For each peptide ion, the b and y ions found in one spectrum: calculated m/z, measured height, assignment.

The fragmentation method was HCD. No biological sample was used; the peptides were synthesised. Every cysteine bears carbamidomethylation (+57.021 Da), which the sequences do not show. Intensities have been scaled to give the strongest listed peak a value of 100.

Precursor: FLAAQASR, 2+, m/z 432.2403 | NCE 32
175.119 15 <y1>
231.127 1 <y4^2>
261.160 21 <b2>
262.151 3 <y2>
266.646 1 <y5^2>
332.197 5 <b3>
333.188 6 <y3>
358.706 1 <y7^2>
461.247 11 <y4>
532.284 24 <y5>
603.321 100 <y6>
716.405 10 <y7>

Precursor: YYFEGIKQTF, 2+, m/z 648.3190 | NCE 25
166.086 30 <y1>
267.134 25 <y2>
327.134 100 <b2>
395.193 7 <y3>
411.721 1 <y7^2>
474.202 18 <b3>
485.256 11 <y8^2>
515.256 4 <b8^2>
523.287 36 <y4>
565.779 8 <b9^2>
566.787 4 <y9^2>
603.245 8 <b4>
636.372 6 <y5>
660.266 5 <b5>
693.393 39 <y6>
773.350 8 <b6>
822.436 25 <y7>
901.445 2 <b7>
969.504 74 <y8>
1029.504 13 <b8>
1130.552 10 <b9>
1132.567 8 <y9>

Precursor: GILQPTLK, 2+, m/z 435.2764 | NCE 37
147.113 21 <y1>
171.113 27 <b2>
229.652 1 <y4^2>
260.197 34 <y2>
284.197 5 <b3>
361.245 20 <y3>
412.255 1 <b4>
458.297 100 <y4>
509.308 1 <b5>
586.356 3 <y5>
699.440 13 <y6>

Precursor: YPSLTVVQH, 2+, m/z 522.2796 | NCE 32
156.077 100 <y1>
261.123 21 <b2>
284.135 20 <y2>
348.155 11 <b3>
383.204 28 <y3>
440.748 76 <y8^2>
461.239 3 <b4>
482.272 17 <y4>
562.287 2 <b5>
583.320 38 <y5>
661.356 4 <b6>
696.404 23 <y6>
760.424 3 <b7>
783.436 55 <y7>
880.489 15 <y8>

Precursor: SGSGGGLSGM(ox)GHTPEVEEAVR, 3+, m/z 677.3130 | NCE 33
145.061 40 <b2>
175.119 15 <y1>
232.093 14 <b3>
274.187 2 <y2>
289.114 3 <b4>
345.224 7 <y3>
346.136 4 <b5>
403.157 3 <b6>
464.740 12 <y8^2>
474.267 10 <y4>
501.209 2 <b12^2>
515.264 4 <y9^2>
516.241 5 <b7>
583.794 2 <y10^2>
603.310 18 <y5>
612.304 4 <y11^2>
685.822 5 <y12^2>
702.378 15 <y6>
714.333 26 <y13^2>
757.849 65 <y14^2>
814.391 17 <y15^2>
831.421 7 <y7>
842.902 19 <y16^2>
871.412 28 <y17^2>
899.923 28 <y18^2>
928.473 100 <y8>
943.439 8 <y19^2>
1029.521 28 <y9>
1166.580 6 <y10>
1223.601 9 <y11>

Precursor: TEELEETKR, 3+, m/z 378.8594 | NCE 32
175.119 43 <y1>
202.634 9 <y3^2>
231.098 36 <b2>
267.156 2 <y4^2>
303.214 19 <y2>
331.677 8 <y5^2>
360.140 5 <b3>
388.219 16 <y6^2>
404.262 46 <y3>
452.740 5 <y7^2>
517.262 2 <y8^2>
533.304 73 <y4>
662.347 100 <y5>
775.431 31 <y6>
904.473 2 <y7>

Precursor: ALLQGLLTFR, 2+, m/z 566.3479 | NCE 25
175.119 4 <y1>
185.128 52 <b2>
298.213 24 <b3>
322.187 7 <y2>
417.745 14 <y7^2>
423.235 22 <y3>
426.271 9 <b4>
474.287 56 <y8^2>
483.293 4 <b5>
530.829 4 <y9^2>
536.319 28 <y4>
596.377 6 <b6>
649.403 12 <y5>
706.425 100 <y6>
709.461 3 <b7>
810.508 1 <b8>
834.483 68 <y7>
947.567 34 <y8>
957.577 1 <b9>
1060.651 1 <y9>

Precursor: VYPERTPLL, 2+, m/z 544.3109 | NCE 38
132.102 9 <y1>
245.186 2 <y2>
263.139 6 <b2>
342.239 5 <y3>
413.245 14 <y7^2>
443.286 2 <y4>
494.777 1 <y8^2>
599.388 10 <y5>
645.336 1 <b5>
728.430 14 <y6>
746.383 1 <b6>
825.483 100 <y7>
956.520 1 <b8>
988.546 2 <y8>